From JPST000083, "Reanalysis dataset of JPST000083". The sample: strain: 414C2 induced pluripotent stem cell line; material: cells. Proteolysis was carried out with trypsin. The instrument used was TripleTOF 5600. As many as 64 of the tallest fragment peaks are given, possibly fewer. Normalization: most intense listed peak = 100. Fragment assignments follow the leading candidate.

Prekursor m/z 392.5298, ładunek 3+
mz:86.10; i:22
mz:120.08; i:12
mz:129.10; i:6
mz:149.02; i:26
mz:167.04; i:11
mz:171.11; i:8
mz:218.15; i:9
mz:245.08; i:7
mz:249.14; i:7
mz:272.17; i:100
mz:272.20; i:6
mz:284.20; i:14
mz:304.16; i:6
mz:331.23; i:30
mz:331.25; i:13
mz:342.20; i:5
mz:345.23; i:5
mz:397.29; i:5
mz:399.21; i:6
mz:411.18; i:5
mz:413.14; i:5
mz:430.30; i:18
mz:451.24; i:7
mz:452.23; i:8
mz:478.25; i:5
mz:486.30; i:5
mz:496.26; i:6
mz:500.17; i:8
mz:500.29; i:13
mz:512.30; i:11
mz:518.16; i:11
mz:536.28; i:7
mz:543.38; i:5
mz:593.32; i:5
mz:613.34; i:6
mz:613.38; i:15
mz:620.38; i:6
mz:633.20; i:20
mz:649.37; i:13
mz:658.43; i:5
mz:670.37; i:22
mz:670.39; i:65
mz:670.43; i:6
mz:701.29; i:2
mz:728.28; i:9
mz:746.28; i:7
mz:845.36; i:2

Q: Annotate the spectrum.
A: 86.10 = Imm-L/I, 129.10 = y_1-H2O, 218.15 = y_2, 272.20 = y_5^2, 331.23 = y_3, 430.30 = y_4, 478.25 = y_9-H2O^2, 518.16 = b_5, 543.38 = y_5, 633.20 = b_6, 746.28 = b_7

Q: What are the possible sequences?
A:
#1 DSDEADLVLAK (99%)

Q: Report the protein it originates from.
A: Chromobox protein homolog 3 (CBX3, Q13185), residues 144 to 154.

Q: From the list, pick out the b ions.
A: b5, b6 and b7.

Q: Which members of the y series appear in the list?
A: y2, y3, y4 and y5.

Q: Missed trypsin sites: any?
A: No.